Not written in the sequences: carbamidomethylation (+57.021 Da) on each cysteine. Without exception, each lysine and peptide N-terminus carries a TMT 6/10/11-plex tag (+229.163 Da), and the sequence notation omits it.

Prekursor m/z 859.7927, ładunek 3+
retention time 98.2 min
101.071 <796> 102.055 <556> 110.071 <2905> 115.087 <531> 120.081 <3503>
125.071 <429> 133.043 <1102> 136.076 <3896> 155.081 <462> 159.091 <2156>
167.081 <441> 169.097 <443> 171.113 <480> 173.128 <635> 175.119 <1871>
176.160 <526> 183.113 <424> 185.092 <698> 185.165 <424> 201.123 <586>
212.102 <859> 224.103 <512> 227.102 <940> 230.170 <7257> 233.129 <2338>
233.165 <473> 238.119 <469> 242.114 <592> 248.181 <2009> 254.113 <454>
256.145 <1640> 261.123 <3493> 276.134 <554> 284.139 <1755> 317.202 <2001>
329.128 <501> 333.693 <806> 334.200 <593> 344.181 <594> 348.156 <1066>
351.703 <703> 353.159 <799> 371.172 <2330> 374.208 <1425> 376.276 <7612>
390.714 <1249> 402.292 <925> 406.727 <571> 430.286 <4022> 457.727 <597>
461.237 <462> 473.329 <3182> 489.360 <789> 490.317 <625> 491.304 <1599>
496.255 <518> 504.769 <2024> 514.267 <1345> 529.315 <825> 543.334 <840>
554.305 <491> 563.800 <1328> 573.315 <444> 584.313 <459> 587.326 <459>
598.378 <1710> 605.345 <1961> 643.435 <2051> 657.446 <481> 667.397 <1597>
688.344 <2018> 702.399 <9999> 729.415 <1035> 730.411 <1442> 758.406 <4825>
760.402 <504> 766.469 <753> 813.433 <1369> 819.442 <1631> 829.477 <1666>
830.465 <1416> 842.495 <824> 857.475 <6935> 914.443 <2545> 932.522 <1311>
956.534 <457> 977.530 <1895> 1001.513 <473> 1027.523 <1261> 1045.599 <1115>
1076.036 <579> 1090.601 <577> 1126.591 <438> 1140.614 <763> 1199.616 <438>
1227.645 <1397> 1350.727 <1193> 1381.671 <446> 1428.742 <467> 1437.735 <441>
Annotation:
376.276  y1
491.304  y2
605.345  y3
702.399  y4
351.703  y4²⁺
830.465  y5
977.530  y6
1090.601  y7
1350.727  y9
317.202  b1
430.286  b2
598.378  b4
758.406  b5
857.475  b6
1140.614  b8
1227.645  b9
813.433  y5-NH3
406.727  y5-H2O²⁺
402.292  a2
730.411  a5
829.477  a6
167.081  internal-SP-H2O
169.097  internal-PA
185.092  internal-SP
212.102  internal-PN
233.129  internal-PY-CO
256.145  internal-PW-CO
261.123  internal-PY
276.134  internal-FQ
284.139  internal-PW
329.128  internal-PAC
348.156  internal-SPY
353.159  internal-PWS-H2O
371.172  internal-PWS
374.208  internal-PYL
461.237  internal-SPYL
101.071  imm(Q)
120.081  imm(F)
133.043  imm(C(cam))
136.076  imm(Y)
159.091  imm(W)
230.170  tag ion
Ranked matches:
1) SIPACVPWSPYLFQPNDK | 0.99
Modifications: only the fixed ones
Calculated mass: 2576.3503 Da
Bond coverage: 14 of 17
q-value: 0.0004
Protein match: Complement factor I (CFI, A0A3Q1MIF4)
Protein positions: 484-501
Neutral mass: 2576.356 Da
Order not fixed by the main ion series: P3-A4, P7-W8, P10-Y11

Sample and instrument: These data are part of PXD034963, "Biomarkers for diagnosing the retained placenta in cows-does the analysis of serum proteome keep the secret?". Source organism: Bos taurus. Sample conditions: material: serum; time: 12-24 h after calving; mixed groups: retained placenta and physiologic puerperium samples plus pooled internal standard. The enzyme used for digestion was trypsin. Tandem mass spectra were obtained on Q Exactive.